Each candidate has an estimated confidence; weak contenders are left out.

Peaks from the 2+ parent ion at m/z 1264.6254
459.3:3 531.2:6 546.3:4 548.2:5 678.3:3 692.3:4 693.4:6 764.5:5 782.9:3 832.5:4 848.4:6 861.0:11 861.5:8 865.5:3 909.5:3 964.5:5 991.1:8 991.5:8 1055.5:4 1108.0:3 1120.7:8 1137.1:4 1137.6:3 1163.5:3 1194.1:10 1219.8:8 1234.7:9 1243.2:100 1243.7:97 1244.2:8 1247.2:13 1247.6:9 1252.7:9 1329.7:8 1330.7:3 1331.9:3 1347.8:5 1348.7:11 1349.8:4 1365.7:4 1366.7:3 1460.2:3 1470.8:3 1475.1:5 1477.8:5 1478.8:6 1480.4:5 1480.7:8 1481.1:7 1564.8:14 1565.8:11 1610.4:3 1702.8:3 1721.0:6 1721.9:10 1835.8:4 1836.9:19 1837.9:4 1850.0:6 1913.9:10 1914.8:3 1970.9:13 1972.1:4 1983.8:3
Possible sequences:
* [+43.0058]-VLYEMEGVSEEVAREAFSLGAAK (85%)
* other (15%)
Modifications: carbamylation on the N-terminus; Molecular formula: C110H174N28O38S; Calculated monoisotopic mass: 2527.2265 Da; Mass error: +3.9 ppm; Explained intensity: 27%; From protein: Large ribosomal subunit protein uL16 (rplP, A0A1E7YQN8); Residues the ladder does not order: V1-L2, A13-E15, L19-K23
Labelled peaks: 459.3 y5, 546.3 y6, 693.4 y7, 764.5 y8, 1120.7 y11, 1219.8 y12, 1348.7 y13, 1477.8 y14, 1564.8 y15, 782.9 y15^2+, 832.5 y16^2+, 1721.0 y17, 861.0 y17^2+, 1850.0 y18, 991.1 y19^2+, 1055.5 y20^2+, 1137.1 y21^2+, 548.2 b4, 865.5 b7, 964.5 b8, 1835.8 b16, 1702.8 y17-18, 531.2 b4-17, 848.4 b7-17, 1349.8 y13 isotope, 1565.8 y15 isotope

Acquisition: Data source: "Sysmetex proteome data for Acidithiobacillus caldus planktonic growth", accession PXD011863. Origin (species): Acidithiobacillus caldus. Part of a biomining project studying planktonic and mineral-attached (biofilm) cells of acidophilic bacteria during chalcopyrite bioleaching, alone or in combinations and inoculation orders. This dataset holds proteomes of planktonic Acidithiobacillus caldus cells. Proteolysis was carried out with trypsin. These spectra were measured on LTQ Orbitrap Elite. Expect fragment mass errors of up to 0.5 m/z.